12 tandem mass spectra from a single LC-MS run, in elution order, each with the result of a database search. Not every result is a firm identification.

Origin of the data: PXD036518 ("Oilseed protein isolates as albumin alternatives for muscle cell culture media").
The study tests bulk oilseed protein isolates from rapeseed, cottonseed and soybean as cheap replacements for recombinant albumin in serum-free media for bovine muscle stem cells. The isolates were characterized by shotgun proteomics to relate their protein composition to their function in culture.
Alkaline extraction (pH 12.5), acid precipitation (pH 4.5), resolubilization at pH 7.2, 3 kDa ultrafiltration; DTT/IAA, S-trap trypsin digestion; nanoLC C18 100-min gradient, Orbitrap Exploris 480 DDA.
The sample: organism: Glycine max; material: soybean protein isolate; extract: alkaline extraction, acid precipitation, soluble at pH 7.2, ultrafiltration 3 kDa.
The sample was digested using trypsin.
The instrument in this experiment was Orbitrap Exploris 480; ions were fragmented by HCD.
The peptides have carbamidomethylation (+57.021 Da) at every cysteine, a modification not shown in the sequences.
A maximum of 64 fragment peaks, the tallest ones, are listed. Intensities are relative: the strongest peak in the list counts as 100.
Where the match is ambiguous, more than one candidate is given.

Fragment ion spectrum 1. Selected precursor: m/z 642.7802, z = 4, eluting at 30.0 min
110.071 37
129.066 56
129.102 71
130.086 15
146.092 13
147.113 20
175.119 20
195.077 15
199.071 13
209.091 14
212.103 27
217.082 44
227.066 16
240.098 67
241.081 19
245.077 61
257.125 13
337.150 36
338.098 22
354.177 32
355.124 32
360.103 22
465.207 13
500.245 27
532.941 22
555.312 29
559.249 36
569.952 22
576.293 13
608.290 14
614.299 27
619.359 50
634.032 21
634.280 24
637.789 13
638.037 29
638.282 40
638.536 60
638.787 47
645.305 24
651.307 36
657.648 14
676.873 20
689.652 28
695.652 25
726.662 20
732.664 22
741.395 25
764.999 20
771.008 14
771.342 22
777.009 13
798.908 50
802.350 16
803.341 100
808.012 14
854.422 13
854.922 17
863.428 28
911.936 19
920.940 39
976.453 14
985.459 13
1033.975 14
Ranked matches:
  EQDED[Dehydrated]EDEDEDKPRPSRPSQGK - unlikely
  EQDEDE[Dehydrated]DEDEDKPRPSRPSQGK - unlikely
  EQDEDED[Dehydrated]EDEDKPRPSRPSQGK - unlikely
  EQDEDEDE[Dehydrated]DEDKPRPSRPSQGK - unlikely
The peaks do not settle the modification site.
Matched peaks (top candidate): 147.113 is y1, 555.312 is y10(2+), 619.359 is y11(2+), 676.873 is y12(2+), 741.395 is y13(2+), 798.908 is y14(2+), 532.941 is y14(3+), 863.428 is y15(2+), 920.940 is y16(2+), 614.299 is y16(3+), 985.459 is y17(2+), 1033.975 is y18(2+), 689.652 is y18(3+), 732.664 is y19(3+), 771.008 is y20(3+), 808.012 is b21(3+), 129.102 is y1-18, 130.086 is y1-17, 854.422 is y15-18(2+), 854.922 is y15-17(2+), 911.936 is y16-18(2+), 976.453 is y17-18(2+), 240.098 is b2-18, 241.081 is b2-17, 355.124 is b3-18, 638.282 is precursor-18(4+), 199.071 is int ED[Dehydrated]-28, 217.082 is int DE-28, 227.066 is int ED[Dehydrated], 245.077 is int DE, 360.103 is int DED, 638.536 is precursor-18(4+) iso1, 638.787 is precursor-18(4+) iso2, 771.342 is y20(3+) iso1

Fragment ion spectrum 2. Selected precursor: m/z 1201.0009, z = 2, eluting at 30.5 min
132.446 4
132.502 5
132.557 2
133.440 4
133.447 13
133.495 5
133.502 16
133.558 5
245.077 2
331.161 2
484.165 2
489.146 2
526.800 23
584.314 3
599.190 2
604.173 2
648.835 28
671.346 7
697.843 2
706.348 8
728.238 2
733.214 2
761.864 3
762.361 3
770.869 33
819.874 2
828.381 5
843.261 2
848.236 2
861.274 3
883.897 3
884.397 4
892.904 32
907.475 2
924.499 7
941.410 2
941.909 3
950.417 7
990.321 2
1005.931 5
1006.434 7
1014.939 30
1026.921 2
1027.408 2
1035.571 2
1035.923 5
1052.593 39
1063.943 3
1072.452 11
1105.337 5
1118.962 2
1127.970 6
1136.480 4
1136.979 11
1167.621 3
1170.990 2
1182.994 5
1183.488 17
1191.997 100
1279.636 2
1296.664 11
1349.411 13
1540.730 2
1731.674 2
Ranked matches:
  EQDEDEDEDEDKPRPSRPSQ - confident
Matched peaks: 331.161 is y3, 671.346 is y6, 924.499 is y8, 1052.593 is y9, 1167.621 is y10, 584.314 is y10(2+), 1296.664 is y11, 648.835 is y11(2+), 706.348 is y12(2+), 1540.730 is y13, 770.869 is y13(2+), 828.381 is y14(2+), 892.904 is y15(2+), 950.417 is y16(2+), 1014.939 is y17(2+), 1072.452 is y18(2+), 1136.480 is y19(2+), 861.274 is b7, 990.321 is b8, 1105.337 is b9, 1349.411 is b11, 1035.923 is b17(2+), 1127.970 is b19(2+), 907.475 is y8-17, 1035.571 is y9-17, 1279.636 is y11-17, 761.864 is y13-18(2+), 762.361 is y13-17(2+), 819.874 is y14-17(2+), 883.897 is y15-18(2+), 884.397 is y15-17(2+), 941.410 is y16-18(2+), 941.909 is y16-17(2+), 1005.931 is y17-18(2+), 1006.434 is y17-17(2+), 1063.943 is y18-17(2+), 484.165 is b4-18, 599.190 is b5-18, 728.238 is b6-18, 843.261 is b7-18, 1026.921 is b17-18(2+), 1027.408 is b17-17(2+), 1118.962 is b19-18(2+), 1191.997 is precursor-18(2+), 245.077 is int DE, 489.146 is int DEDE, 1136.979 is y19(2+) iso1

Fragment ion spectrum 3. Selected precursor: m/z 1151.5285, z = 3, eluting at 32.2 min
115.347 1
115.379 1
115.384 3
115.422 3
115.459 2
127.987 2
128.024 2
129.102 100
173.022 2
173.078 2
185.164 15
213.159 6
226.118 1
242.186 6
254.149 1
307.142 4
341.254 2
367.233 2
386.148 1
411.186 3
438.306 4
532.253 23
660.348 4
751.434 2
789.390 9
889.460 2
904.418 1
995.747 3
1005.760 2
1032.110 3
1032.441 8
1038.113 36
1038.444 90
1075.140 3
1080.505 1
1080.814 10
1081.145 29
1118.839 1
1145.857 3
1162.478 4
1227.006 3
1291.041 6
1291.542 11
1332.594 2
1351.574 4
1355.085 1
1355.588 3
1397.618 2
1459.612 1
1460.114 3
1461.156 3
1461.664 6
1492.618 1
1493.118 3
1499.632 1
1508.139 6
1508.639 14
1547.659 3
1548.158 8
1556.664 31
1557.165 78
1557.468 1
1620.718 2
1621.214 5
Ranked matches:
  VIKPPTDEQQQRPQEEEEEEEDEKPQCK - probable
Matched peaks: 307.142 is y2, 532.253 is y4, 660.348 is y5, 789.390 is y6, 904.418 is y7, 1291.542 is y10, 1351.574 is y21(2+), 1459.612 is y23(2+), 1508.139 is y24(2+), 1556.664 is y25(2+), 1038.113 is y25(3+), 1620.718 is y26(2+), 1080.814 is y26(3+), 213.159 is b2, 341.254 is b3, 438.306 is b4, 751.434 is b7, 1332.594 is b22(2+), 1461.156 is b24(2+), 129.102 is y1-18, 1499.632 is y24-17(2+), 1547.659 is y25-18(2+), 1548.158 is y25-17(2+), 185.164 is a2, 1145.857 is precursor-17(3+), 386.148 is int PQC, 411.186 is int PPTD, 1038.444 is y25(3+) iso1, 1081.145 is y26(3+) iso1, 1460.114 is y23(2+) iso1, 1461.664 is b24(2+) iso1, 1508.639 is y24(2+) iso1, 1557.165 is y25(2+) iso1, 1621.214 is y26(2+) iso1

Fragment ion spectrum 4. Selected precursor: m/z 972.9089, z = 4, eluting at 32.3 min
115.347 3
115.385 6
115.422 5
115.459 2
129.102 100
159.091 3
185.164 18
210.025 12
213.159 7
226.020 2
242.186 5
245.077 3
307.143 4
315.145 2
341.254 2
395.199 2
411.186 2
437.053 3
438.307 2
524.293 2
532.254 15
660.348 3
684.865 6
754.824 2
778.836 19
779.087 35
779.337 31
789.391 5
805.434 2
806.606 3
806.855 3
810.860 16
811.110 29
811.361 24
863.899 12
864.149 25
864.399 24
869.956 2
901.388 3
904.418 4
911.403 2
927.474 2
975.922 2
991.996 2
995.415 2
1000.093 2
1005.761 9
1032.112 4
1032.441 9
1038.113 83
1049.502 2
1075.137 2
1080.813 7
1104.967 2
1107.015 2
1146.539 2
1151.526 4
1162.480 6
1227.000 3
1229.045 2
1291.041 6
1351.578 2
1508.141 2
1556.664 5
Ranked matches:
  WQEQQDEDEDEDEDDEDEQIPSHP[Oxidation]PRRPSHGK - unlikely
  WQEQQDEDEDEDEDDEDEQIPSHPP[Oxidation]RRPSHGK - unlikely
  WQEQQDEDEDEDEDDEDEQIPSHPPRRP[Oxidation]SHGK - unlikely
  WQEQQDEDEDEDEDDEDEQIPSHPPRRPSH[Oxidation]GK - unlikely
The peaks do not settle the modification site.
Matched peaks (top candidate): 524.293 is y9(2+), 684.865 is y12(2+), 805.434 is y14(2+), 869.956 is y15(2+), 927.474 is y16(2+), 991.996 is y17(2+), 1049.502 is y18(2+), 1107.015 is y19(2+), 1229.045 is y21(2+), 315.145 is b2, 129.102 is y1-18, 159.091 is immonium W

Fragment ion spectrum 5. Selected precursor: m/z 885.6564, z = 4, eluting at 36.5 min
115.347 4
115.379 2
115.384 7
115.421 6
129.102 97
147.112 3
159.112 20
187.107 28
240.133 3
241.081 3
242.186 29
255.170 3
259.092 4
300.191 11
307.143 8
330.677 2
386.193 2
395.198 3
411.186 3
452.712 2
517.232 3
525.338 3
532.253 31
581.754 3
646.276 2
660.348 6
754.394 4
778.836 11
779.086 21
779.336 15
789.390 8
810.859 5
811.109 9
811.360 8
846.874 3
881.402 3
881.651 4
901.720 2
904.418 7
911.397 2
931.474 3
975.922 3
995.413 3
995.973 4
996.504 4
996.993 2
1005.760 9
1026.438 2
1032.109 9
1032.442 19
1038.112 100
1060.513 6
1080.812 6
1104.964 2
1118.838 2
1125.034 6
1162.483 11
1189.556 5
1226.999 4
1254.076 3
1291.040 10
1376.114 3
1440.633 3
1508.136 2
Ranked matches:
  SVIKPPTDEQQQRPQEEEEEEEDEKPQCK - confident
Matched peaks: 147.112 is y1, 307.143 is y2, 532.253 is y4, 660.348 is y5, 330.677 is y5(2+), 789.390 is y6, 395.198 is y6(2+), 904.418 is y7, 452.712 is y7(2+), 517.232 is y8(2+), 581.754 is y9(2+), 646.276 is y10(2+), 1508.136 is y24(2+), 1005.760 is y24(3+), 1038.112 is y25(3+), 1080.812 is y26(3+), 810.859 is y26(4+), 187.107 is b2, 300.191 is b3, 525.338 is b5, 754.394 is b13(2+), 931.474 is b16(2+), 1060.513 is b18(2+), 1125.034 is b19(2+), 1189.556 is b20(2+), 1254.076 is b21(2+), 1376.114 is b23(2+), 1440.633 is b24(2+), 129.102 is y1-18, 386.193 is y6-18(2+), 159.112 is a2, 881.402 is precursor-17(4+), 241.081 is int EE-18, 242.186 is int IK, 259.092 is int EE, 411.186 is int PPTD, 811.109 is y26(4+) iso1, 811.360 is y26(4+) iso2, 881.651 is precursor-17(4+) iso1

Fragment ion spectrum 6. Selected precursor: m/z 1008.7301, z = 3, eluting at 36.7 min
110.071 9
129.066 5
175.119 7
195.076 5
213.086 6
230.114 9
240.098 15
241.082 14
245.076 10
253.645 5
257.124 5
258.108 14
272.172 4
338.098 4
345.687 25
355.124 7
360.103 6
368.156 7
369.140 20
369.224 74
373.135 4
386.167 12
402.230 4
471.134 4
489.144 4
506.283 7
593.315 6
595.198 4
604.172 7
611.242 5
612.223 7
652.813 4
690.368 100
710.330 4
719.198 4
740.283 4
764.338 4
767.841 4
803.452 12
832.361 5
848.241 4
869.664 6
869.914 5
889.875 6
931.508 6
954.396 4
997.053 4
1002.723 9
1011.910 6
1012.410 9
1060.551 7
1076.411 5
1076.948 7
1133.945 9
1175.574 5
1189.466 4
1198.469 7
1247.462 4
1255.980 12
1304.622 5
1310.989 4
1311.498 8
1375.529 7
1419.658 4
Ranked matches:
  QEQQDEDEDEDEDDEDEQIPSHPPR - confident
Matched peaks: 175.119 is y1, 272.172 is y2, 369.224 is y3, 506.283 is y4, 253.645 is y4(2+), 593.315 is y5, 690.368 is y6, 345.687 is y6(2+), 803.452 is y7, 402.230 is y7(2+), 931.508 is y8, 1060.551 is y9, 1175.574 is y10, 1304.622 is y11, 652.813 is y11(2+), 1419.658 is y12, 710.330 is y12(2+), 767.841 is y13(2+), 832.361 is y14(2+), 889.875 is y15(2+), 954.396 is y16(2+), 1011.910 is y17(2+), 1133.945 is y19(2+), 1198.469 is y20(2+), 1255.980 is y21(2+), 258.108 is b2, 386.167 is b3, 1189.466 is y20-18(2+), 1247.462 is y21-17(2+), 1311.498 is y22-17(2+), 1375.529 is y23-17(2+), 240.098 is b2-18, 241.082 is b2-17, 368.156 is b3-18, 369.140 is b3-17, 611.242 is b5-18, 612.223 is b5-17, 740.283 is b6-18, 230.114 is a2, 1002.723 is precursor-18(3+), 245.076 is int DE, 257.124 is int QQ, 355.124 is int QDE-18, 360.103 is int DED, 373.135 is int QDE, 489.144 is int DEDE, 110.071 is immonium H, 1012.410 is y17(2+) iso1

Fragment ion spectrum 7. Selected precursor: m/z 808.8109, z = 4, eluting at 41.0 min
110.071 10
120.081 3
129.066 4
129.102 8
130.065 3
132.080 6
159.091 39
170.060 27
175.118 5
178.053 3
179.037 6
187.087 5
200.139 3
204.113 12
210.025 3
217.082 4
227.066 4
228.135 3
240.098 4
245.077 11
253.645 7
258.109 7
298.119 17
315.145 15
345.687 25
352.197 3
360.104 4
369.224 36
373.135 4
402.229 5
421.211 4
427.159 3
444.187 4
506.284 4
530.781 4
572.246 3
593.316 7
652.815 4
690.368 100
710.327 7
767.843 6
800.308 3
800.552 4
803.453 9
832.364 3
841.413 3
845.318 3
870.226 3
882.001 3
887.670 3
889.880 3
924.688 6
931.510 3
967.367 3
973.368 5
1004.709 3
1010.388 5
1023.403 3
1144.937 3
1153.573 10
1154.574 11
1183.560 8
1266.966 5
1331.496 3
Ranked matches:
  WQEQQDEDEDEDEDDEDEQIPSHPPR, carrying a sodium ion in place of a proton (+21.982 Da) at an undetermined site - probable
Matched peaks: 175.118 is y1, 369.224 is y3, 506.284 is y4, 253.645 is y4(2+), 593.316 is y5, 690.368 is y6, 345.687 is y6(2+), 803.453 is y7, 402.229 is y7(2+), 931.510 is y8, 530.781 is y9(2+), 652.815 is y11(2+), 710.327 is y12(2+), 767.843 is y13(2+), 832.364 is y14(2+), 889.880 is y15(2+), 1144.937 is y19(2+), 1266.966 is y21(2+), 887.670 is y22(3+), 973.368 is y24(3+), 315.145 is b2, 444.187 is b3, 572.246 is b4, 352.197 is y3-17, 298.119 is b2-17, 427.159 is b3-17, 217.082 is int DE-28, 227.066 is int DE-18, 240.098 is int QE-18, 245.077 is int DE, 258.109 is int QE, 360.104 is int DED, 373.135 is int QDE, 110.071 is immonium H, 159.091 is immonium W

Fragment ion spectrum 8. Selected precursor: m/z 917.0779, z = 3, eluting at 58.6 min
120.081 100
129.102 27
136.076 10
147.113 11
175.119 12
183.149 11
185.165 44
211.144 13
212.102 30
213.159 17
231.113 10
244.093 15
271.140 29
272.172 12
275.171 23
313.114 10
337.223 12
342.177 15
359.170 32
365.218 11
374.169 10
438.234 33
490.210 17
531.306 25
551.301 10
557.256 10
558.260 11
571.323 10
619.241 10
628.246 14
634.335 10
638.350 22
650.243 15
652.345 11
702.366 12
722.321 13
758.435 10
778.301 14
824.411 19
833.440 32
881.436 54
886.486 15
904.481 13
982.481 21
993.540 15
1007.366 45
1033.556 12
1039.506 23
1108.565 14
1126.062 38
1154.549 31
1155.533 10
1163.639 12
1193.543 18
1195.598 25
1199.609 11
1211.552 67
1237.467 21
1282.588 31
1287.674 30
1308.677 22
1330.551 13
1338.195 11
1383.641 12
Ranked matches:
  VIPNFMCQGGDFTAGN[Deamidated]GTGGESIYGAK - confident
Matched peaks: 147.113 is y1, 275.171 is y3, 438.234 is y4, 638.350 is y6, 824.411 is y8, 881.436 is y9, 982.481 is y10, 1039.506 is y11, 1211.552 is y13, 1282.588 is y14, 1383.641 is y15, 213.159 is b2, 571.323 is b5, 702.366 is b6, 129.102 is y1-18, 1193.543 is y13-18, 185.165 is a2, 183.149 is int IP-28, 211.144 is int IP, 212.102 is int PN, 244.093 is int AGN[Deamidated], 359.170 is int PNF, 490.210 is int PNFM, 650.243 is int PNFMC, 778.301 is int PNFMCQ, 120.081 is immonium F, 136.076 is immonium Y

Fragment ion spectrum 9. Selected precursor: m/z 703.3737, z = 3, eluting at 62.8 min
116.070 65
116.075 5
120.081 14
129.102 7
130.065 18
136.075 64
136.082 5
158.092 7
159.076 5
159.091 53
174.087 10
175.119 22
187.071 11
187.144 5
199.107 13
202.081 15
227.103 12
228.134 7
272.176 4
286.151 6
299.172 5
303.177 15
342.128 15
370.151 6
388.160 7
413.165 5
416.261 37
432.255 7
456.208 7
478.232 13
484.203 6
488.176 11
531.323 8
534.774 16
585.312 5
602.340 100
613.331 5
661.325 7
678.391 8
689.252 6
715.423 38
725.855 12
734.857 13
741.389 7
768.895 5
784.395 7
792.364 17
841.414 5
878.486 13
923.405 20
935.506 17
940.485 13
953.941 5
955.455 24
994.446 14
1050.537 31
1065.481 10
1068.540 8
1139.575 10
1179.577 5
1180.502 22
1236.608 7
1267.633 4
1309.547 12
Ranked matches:
  TNDRPSIGNLAGANSLLNALP - probable
Matched peaks: 116.070 is y1, 784.395 is b7, 841.414 is b8, 955.455 is b9, 478.232 is b9(2+), 1068.540 is b10, 534.774 is b10(2+), 1139.575 is b11, 1267.633 is b13, 734.857 is b15(2+), 940.485 is b19(2+), 1050.537 is b10-18, 1179.577 is b12-17, 725.855 is b15-18(2+), 299.172 is int NLA

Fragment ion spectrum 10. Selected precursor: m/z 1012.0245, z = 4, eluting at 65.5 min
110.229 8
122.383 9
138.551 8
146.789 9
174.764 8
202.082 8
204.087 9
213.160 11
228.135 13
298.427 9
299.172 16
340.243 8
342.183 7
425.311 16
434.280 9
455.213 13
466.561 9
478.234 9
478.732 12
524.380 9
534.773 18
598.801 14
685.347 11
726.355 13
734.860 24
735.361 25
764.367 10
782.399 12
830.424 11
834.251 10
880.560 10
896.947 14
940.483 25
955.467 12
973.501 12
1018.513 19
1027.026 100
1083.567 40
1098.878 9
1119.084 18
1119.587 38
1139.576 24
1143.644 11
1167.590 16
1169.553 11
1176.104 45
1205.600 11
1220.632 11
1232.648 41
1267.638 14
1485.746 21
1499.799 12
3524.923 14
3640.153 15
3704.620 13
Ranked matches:
  TNDRPSIGNLAGANSLLNALPEEVIQHTFNLK[Formyl]SQQAR - unlikely
Matched peaks: 1119.587 is y9, 1220.632 is y10, 1485.746 is y12, 1027.026 is y17(2+), 1083.567 is y18(2+), 1119.084 is y19(2+), 1176.104 is y20(2+), 1232.648 is y21(2+), 955.467 is b9, 478.234 is b9(2+), 534.773 is b10(2+), 1139.576 is b11, 598.801 is b12(2+), 1267.638 is b13, 734.860 is b15(2+), 940.483 is b19(2+), 1018.513 is y17-17(2+), 1167.590 is y20-17(2+), 782.399 is b16-18(2+), 202.082 is int NS, 213.160 is int VI, 228.135 is int NL, 299.172 is int NLA, 455.213 is int PEEV, 735.361 is b15(2+) iso1

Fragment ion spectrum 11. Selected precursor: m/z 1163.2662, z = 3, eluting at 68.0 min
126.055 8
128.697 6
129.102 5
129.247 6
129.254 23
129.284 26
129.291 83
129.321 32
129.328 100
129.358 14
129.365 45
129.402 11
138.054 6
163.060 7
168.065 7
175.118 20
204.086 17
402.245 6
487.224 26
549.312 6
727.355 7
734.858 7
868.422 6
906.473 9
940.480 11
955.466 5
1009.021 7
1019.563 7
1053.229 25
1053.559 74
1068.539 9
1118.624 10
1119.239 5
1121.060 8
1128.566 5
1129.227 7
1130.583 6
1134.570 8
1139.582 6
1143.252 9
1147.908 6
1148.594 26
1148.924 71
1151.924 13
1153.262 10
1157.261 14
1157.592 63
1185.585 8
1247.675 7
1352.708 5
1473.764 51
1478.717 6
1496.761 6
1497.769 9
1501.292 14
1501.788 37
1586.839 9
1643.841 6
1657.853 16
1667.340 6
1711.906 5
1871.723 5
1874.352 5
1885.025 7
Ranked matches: unknown

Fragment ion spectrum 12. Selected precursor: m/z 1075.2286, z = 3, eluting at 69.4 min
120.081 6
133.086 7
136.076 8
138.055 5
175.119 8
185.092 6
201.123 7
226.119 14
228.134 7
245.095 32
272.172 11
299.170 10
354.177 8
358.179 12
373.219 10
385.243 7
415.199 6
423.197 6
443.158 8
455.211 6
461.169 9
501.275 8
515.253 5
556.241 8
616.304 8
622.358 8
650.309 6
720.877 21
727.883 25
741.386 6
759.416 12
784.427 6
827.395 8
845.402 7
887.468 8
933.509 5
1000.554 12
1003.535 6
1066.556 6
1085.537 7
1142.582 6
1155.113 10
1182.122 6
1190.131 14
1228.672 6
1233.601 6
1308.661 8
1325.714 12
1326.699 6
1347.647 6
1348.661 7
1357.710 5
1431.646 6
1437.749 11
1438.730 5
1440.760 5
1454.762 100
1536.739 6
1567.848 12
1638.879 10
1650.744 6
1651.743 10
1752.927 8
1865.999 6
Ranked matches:
  DTPM[Oxidation]IGTLAGANSLLNALPEEVIQHTFNLK - probable
  DTP[Oxidation]MIGTLAGANSLLNALPEEVIQHTFNLK - unlikely
The peaks do not settle the modification site.
Matched peaks (top candidate): 622.358 is y5, 759.416 is y6, 887.468 is y7, 1000.554 is y8, 1228.672 is y10, 1357.710 is y11, 1454.762 is y12, 727.883 is y12(2+), 1567.848 is y13, 784.427 is y13(2+), 1638.879 is y14, 1752.927 is y15, 1865.999 is y16, 933.509 is y16(2+), 1190.131 is y22(2+), 1325.714 is y25(2+), 461.169 is b4, 845.402 is b8, 1437.749 is y12-17, 443.158 is b4-18, 556.241 is b5-18, 827.395 is b8-18, 201.123 is int SL, 228.134 is int LN, 245.095 is int PM[Oxidation], 299.170 is int LNA, 358.179 is int PM[Oxidation]I, 385.243 is int IGTL, 415.199 is int PM[Oxidation]IG, 455.211 is int PEEV, 120.081 is immonium F